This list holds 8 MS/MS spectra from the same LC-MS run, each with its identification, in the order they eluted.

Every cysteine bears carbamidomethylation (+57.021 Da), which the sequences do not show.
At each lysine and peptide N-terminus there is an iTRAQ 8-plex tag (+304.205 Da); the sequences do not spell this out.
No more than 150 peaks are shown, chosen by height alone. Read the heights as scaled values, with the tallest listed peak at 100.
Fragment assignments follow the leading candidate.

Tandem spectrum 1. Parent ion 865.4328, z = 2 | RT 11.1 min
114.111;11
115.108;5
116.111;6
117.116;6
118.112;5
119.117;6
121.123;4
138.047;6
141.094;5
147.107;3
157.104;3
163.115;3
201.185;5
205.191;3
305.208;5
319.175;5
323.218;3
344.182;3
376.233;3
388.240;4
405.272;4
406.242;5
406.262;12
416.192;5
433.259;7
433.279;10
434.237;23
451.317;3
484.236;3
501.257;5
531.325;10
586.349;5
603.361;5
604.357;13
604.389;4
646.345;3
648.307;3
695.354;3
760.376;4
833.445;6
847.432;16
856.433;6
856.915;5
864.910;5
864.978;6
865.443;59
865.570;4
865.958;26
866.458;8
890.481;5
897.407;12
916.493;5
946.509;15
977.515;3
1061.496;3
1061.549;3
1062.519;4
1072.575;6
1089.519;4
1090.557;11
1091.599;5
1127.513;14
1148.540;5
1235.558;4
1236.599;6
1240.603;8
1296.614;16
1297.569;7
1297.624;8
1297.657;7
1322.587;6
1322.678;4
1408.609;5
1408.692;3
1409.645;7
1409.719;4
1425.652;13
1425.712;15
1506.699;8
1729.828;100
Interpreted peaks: y4 = 434.24; y9 = 897.41; y11 +TE = 1127.51; y12 +I = 1240.60; b1 +Q = 433.28; b6 = 890.48; b7 +S = 977.52; b10 +GFD = 1296.61; b3-NH3 = 586.35; a1 = 405.27; precursor-H2O 2+ = 856.43; precursor-NH3 2+ = 856.92; precursor 2+ = 865.44; int(ITE) = 344.18; tag reporter = 114.11; tag reporter = 115.11; tag reporter = 116.11; tag reporter = 117.12; tag reporter = 118.11; tag reporter = 119.12; tag reporter = 121.12; b10 isotope = 1297.62
Proposed peptides:
* QGITEGSGFDASTR [99%]
Elemental formula: C65[13C]7H116N21[15N]O27; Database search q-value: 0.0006

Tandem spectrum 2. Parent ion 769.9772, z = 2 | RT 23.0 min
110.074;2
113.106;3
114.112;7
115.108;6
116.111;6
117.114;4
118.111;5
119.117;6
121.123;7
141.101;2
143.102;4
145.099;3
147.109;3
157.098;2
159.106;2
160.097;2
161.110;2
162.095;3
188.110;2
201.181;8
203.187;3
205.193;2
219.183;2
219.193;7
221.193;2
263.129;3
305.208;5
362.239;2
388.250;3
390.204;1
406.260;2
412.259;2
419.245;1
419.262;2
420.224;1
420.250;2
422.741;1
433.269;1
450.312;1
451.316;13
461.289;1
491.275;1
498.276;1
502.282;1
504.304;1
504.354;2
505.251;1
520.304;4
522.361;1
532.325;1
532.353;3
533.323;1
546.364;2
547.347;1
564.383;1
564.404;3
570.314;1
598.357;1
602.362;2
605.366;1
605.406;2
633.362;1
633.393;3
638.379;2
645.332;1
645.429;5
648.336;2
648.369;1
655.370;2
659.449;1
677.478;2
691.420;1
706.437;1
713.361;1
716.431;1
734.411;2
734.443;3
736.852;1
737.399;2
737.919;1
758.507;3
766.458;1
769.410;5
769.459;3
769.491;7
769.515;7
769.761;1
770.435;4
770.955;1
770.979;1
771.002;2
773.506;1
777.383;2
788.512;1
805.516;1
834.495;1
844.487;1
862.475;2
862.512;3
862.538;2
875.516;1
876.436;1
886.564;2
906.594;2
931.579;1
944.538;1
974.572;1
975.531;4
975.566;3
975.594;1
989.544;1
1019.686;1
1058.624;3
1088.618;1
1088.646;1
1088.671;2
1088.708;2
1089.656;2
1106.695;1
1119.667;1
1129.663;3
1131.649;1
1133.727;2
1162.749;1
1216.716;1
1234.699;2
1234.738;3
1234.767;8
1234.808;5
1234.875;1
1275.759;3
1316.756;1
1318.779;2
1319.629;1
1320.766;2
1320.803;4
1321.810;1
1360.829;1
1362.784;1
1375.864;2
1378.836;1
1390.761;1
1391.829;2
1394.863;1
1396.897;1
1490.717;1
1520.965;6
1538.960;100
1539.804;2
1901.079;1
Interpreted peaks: y1 +K = 451.32; y2 +I = 564.40; y3 +L = 677.48; y5 +TQ = 906.59; y6 +L = 1019.69; y7 +N = 1133.73; b1 +T = 406.26; b2 +N = 520.30; b3 +L = 633.39; b4 +T = 734.44; b5 +Q = 862.51; b6 +L = 975.57; b7 +I = 1088.67; y4-NH3 = 788.51; b4-H2O = 716.43; b5-H2O = 844.49; a4 = 706.44; a5 = 834.50; tag reporter = 113.11; tag reporter = 114.11; tag reporter = 115.11; tag reporter = 116.11; tag reporter = 117.11; tag reporter = 118.11; tag reporter = 119.12; tag reporter = 121.12
Proposed peptides:
* TNLTQLIK [90%]
Elemental formula: C55[13C]14H123N17[15N]2O19; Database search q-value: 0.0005

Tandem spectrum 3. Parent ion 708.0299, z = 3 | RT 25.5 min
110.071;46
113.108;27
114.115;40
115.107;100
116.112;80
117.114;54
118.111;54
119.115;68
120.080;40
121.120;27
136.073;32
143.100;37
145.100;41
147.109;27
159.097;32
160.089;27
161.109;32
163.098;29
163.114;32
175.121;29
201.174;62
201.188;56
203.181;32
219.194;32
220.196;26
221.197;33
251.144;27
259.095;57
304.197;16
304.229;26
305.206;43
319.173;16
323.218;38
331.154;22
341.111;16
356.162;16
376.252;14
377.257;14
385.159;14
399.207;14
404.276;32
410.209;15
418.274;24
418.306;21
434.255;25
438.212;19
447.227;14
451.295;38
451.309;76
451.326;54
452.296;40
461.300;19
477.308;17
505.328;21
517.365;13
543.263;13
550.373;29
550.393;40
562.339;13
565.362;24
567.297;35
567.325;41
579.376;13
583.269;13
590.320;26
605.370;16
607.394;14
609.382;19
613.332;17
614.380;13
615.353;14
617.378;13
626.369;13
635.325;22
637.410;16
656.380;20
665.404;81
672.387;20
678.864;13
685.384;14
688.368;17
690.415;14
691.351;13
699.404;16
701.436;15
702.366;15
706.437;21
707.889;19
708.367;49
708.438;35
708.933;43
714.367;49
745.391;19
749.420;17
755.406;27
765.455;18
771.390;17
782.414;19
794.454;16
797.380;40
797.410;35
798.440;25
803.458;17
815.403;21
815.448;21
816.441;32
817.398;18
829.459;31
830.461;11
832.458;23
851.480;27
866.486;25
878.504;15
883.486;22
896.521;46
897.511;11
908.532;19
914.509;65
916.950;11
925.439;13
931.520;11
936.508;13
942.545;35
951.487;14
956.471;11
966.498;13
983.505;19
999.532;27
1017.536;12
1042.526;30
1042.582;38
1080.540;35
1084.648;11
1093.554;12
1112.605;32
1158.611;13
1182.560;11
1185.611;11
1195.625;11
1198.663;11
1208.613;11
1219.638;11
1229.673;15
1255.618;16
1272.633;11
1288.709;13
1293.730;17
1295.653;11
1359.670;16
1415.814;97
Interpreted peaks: y1 +K = 451.33; y2 +V = 550.39; y3 +D = 665.40; y4 +E = 794.45; y5 +G = 851.48; y6 +D = 966.50; y7 +N = 1080.54; y8 +Q = 1208.61; b2 +FD = 567.30; b3 +F = 714.37; b5 +TV = 914.51; b4-H2O = 797.41; precursor-NH3 3+ = 702.37; tag reporter = 113.11; tag reporter = 114.12; tag reporter = 115.11; tag reporter = 116.11; tag reporter = 117.11; tag reporter = 118.11; tag reporter = 119.12; tag reporter = 121.12
Proposed peptides:
* FDFTVQNDGEDVK [99%]
Elemental formula: C80[13C]14H144N22[15N]2O31; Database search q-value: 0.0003

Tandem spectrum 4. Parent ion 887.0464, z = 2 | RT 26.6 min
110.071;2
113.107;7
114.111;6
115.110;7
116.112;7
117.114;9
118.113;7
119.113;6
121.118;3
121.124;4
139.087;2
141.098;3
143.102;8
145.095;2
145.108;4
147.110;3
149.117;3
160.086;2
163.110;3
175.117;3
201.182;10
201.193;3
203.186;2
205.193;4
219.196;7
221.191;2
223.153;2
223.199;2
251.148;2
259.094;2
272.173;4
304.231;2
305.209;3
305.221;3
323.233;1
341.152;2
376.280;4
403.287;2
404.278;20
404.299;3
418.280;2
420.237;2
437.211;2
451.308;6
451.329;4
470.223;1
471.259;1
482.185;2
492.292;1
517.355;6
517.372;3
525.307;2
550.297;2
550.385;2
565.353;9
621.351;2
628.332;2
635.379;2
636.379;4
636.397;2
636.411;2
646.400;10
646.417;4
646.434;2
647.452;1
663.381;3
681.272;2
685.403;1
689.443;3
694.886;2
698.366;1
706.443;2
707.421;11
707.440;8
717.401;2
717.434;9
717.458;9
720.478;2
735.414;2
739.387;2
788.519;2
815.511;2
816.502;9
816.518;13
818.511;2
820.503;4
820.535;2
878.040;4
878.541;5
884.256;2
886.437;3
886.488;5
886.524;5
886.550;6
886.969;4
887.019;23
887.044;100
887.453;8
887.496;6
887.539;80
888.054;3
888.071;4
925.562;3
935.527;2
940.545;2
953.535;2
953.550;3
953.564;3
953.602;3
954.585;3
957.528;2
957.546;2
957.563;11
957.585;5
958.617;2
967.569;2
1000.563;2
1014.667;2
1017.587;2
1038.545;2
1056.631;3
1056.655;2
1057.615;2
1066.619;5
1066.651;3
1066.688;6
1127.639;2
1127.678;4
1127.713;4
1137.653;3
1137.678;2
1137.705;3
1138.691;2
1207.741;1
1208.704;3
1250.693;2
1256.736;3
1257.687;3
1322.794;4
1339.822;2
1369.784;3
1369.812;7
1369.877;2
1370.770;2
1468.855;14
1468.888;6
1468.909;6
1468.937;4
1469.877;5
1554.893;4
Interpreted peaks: y2 +NK = 565.35; y3 +A = 636.41; y4 +A = 707.44; y5 +I = 820.54; y6 +H = 957.59; y7 +V = 1056.63; y8 +A = 1127.68; y9 +E = 1256.74; y10 +L = 1369.81; y10 2+ = 685.40; b1 +V = 404.28; b2 +L = 517.37; b3 +E = 646.40; b4 +A = 717.43; b5 +V = 816.52; b6 +H = 953.56; b7 +I = 1066.65; b8 +A = 1137.71; b10 +AN = 1322.79; y6-NH3 = 940.55; a1 = 376.28; a5 = 788.52; precursor-H2O 2+ = 878.04; precursor-NH3 2+ = 878.54; precursor 2+ = 887.04; immonium H = 110.07; tag reporter = 113.11; tag reporter = 114.11; tag reporter = 115.11; tag reporter = 116.11; tag reporter = 117.11; tag reporter = 118.11; tag reporter = 119.11; tag reporter = 121.12; precursor 2+ isotope = 887.54
Proposed peptides:
* VLEAVHIAANK [99%]
Elemental formula: C66[13C]14H137N21[15N]2O21; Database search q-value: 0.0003

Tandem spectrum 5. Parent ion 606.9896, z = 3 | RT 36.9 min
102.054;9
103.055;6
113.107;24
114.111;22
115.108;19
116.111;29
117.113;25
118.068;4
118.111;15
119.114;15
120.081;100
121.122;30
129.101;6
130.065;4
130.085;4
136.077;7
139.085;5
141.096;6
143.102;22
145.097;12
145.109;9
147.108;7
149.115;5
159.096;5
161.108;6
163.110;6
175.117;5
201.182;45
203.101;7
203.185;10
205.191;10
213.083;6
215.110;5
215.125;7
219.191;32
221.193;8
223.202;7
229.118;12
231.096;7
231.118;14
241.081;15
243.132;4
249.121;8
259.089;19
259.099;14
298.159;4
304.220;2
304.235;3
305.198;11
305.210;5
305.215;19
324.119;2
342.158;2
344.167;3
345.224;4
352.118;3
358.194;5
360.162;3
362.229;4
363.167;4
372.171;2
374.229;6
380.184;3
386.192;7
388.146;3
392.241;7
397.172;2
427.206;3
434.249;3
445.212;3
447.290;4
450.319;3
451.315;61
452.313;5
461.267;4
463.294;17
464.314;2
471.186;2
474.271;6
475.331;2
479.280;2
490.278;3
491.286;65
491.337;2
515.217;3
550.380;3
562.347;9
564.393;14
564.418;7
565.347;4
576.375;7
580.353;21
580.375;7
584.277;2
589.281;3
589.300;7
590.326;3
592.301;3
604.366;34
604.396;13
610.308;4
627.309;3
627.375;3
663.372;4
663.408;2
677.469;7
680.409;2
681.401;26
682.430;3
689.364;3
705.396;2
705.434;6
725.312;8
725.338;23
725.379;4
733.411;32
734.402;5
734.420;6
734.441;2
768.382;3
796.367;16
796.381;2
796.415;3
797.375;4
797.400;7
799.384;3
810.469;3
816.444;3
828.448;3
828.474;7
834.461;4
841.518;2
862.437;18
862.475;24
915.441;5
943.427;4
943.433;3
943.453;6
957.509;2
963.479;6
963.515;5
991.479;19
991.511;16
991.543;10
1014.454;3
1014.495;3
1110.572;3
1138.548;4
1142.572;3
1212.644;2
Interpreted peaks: y1 +K = 451.32; y2 +E = 580.35; y3 +T = 681.40; y4 +F = 828.47; y5 +E = 957.51; b1 +W = 491.29; b2 +L = 604.37; b3 +E = 733.41; b4 +E = 862.48; b5 +E = 991.51; b6 +F = 1138.55; y2-H2O = 562.35; y4-H2O = 810.47; a1 = 463.29; a2 = 576.38; a3 = 705.43; a4 = 834.46; a6 = 1110.57; int(LEE) = 372.17; immonium E = 102.05; intact tag = 305.21; tag reporter = 113.11; tag reporter = 114.11; tag reporter = 115.11; tag reporter = 116.11; tag reporter = 117.11; tag reporter = 118.11; tag reporter = 119.11; tag reporter = 121.12; b3 isotope = 734.42
Proposed peptides:
* WLEEEFTEK [99%]
Elemental formula: C70[13C]14H127N17[15N]2O25; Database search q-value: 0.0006

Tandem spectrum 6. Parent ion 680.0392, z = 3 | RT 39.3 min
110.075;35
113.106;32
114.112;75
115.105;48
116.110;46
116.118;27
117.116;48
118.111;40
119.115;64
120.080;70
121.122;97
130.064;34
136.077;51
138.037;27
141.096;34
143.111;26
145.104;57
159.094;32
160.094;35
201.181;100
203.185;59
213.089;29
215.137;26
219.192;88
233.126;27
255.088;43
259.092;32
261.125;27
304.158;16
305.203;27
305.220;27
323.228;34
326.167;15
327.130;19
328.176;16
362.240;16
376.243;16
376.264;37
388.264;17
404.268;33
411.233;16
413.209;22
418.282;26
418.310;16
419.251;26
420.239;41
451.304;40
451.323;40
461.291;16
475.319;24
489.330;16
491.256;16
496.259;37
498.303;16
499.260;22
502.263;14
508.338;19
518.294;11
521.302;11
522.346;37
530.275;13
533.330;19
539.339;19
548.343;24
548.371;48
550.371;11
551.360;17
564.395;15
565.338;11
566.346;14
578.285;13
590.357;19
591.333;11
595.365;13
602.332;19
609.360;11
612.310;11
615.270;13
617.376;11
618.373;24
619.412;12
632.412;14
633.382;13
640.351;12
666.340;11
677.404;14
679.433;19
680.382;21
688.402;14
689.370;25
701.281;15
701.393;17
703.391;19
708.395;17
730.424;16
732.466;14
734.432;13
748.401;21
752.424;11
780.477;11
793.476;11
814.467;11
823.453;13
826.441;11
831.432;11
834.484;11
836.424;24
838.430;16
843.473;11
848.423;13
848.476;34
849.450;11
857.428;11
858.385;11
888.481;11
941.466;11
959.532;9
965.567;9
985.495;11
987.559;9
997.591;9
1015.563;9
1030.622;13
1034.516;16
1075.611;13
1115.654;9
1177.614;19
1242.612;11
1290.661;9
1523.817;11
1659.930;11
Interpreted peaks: y1 +K = 451.32; y2 +P = 548.37; y3 +A = 619.41; b1 +A = 376.24; b2 +L = 489.33; b3 +E = 618.37; b5 +TE = 848.48; b8 +LSE = 1177.61; y4-H2O = 730.42; y12-NH3 2+ = 823.45; tag reporter = 113.11; tag reporter = 114.11; tag reporter = 115.11; tag reporter = 116.11; tag reporter = 116.12; tag reporter = 117.12; tag reporter = 118.11; tag reporter = 119.12; tag reporter = 121.12
Proposed peptides:
* ALETELSELEAPK [90%]
Elemental formula: C76[13C]14H152N20[15N]2O30; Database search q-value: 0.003

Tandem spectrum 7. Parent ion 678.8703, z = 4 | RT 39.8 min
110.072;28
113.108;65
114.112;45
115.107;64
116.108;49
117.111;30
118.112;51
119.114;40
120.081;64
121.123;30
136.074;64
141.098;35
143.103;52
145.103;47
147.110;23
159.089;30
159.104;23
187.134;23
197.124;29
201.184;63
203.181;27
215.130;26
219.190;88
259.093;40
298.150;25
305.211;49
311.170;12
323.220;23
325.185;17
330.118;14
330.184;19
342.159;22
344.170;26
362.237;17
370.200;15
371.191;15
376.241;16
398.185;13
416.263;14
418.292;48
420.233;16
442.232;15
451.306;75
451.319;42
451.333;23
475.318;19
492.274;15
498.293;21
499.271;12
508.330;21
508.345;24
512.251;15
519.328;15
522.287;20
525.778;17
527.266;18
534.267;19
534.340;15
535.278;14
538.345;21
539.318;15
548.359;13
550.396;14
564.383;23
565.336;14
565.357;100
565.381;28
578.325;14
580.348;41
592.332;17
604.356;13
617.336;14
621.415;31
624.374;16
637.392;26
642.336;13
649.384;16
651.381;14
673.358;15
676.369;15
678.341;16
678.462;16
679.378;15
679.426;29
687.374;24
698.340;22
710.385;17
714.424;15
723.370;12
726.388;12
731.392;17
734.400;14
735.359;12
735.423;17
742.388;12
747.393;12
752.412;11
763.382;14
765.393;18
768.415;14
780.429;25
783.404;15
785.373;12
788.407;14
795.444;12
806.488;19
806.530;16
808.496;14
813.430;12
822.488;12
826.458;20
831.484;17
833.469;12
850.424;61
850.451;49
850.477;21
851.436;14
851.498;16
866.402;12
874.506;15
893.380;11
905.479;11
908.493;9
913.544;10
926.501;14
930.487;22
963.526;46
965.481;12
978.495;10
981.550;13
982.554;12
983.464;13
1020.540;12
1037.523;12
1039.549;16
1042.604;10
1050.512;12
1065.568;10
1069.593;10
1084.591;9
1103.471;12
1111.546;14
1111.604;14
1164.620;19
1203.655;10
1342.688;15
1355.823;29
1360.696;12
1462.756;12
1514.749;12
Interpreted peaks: y1 +K = 451.32; y2 +G = 508.35; y3 +G = 565.36; y6 +GAI = 806.49; b1 +L = 418.29; b4 +TSE = 735.42; b5 +D = 850.45; b6 +I = 963.53; b9 +SGG = 1164.62; intact tag = 305.21; tag reporter = 113.11; tag reporter = 114.11; tag reporter = 115.11; tag reporter = 116.11; tag reporter = 117.11; tag reporter = 118.11; tag reporter = 119.11; tag reporter = 121.12
Proposed peptides:
* LTSEDISGGTITLSNIGAIGGK [90%]
Elemental formula: C103[13C]14H202N30[15N]2O40; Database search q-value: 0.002

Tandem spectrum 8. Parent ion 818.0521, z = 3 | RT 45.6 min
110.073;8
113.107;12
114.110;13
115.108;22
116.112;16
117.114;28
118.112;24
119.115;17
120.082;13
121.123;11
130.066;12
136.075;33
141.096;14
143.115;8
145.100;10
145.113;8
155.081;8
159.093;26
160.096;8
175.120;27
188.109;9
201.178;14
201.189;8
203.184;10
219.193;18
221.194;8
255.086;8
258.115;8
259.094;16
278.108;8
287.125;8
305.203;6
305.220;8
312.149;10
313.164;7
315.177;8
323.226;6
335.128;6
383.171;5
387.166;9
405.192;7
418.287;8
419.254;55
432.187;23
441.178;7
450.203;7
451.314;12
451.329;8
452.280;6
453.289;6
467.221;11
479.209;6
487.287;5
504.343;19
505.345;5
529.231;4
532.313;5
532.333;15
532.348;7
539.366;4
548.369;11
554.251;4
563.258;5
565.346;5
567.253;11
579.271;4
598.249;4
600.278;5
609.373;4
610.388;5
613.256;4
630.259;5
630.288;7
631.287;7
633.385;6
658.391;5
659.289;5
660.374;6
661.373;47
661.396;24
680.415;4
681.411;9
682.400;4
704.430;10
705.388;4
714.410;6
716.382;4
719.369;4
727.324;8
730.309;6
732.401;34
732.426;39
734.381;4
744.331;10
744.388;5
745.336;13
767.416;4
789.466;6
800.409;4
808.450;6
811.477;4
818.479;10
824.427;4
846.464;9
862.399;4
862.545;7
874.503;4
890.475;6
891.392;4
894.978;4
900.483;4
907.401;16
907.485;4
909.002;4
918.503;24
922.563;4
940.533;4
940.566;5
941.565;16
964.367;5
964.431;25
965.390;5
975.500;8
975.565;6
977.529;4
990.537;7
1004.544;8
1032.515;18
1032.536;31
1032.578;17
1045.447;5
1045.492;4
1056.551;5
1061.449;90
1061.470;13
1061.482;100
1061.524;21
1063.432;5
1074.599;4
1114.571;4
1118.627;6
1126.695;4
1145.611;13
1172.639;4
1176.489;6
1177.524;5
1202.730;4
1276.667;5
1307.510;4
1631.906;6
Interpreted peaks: y1 +R = 175.12; y3 +YE = 467.22; y4 +Y = 630.29; y5 +N = 744.33; y6 +Y = 907.40; y7 +G = 964.43; y8 +P = 1061.47; y9 +D = 1176.49; y10 +M = 1307.51; b1 +N = 419.25; b2 +L = 532.33; b3 +E = 661.37; b4 +A = 732.43; b5 +W = 918.50; b7 +GG = 1032.54; b8 +L = 1145.61; b9 +M = 1276.67; y3-NH3 = 450.20; y4-NH3 = 613.26; y12-H2O 2+ = 730.31; b4-H2O = 714.41; b5-H2O = 900.48; a2 = 504.34; a3 = 633.39; a7 = 1004.54; int(EAW) = 387.17; int(PGYN) = 432.19; int(YNY) = 441.18; immonium Y = 136.08; immonium W = 159.09; tag reporter = 113.11; tag reporter = 114.11; tag reporter = 115.11; tag reporter = 116.11; tag reporter = 117.11; tag reporter = 118.11; tag reporter = 119.12; tag reporter = 121.12; immonium W isotope = 160.10; a2 isotope = 505.35
Proposed peptides:
* NLEAWGGLMDPGYNYYER [99%]
Elemental formula: C104[13C]7H158N27[15N]O33S; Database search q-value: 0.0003

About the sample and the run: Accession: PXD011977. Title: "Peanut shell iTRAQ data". The biological source of the sample is Arachis hypogaea. Experimental condition: run type: fraction series; material: shell; extract: high-pH reversed-phase peptide fraction; itraq channels: mixed treatment conditions. The digest was prepared with trypsin. The experiment used TripleTOF 5600 as its mass spectrometer.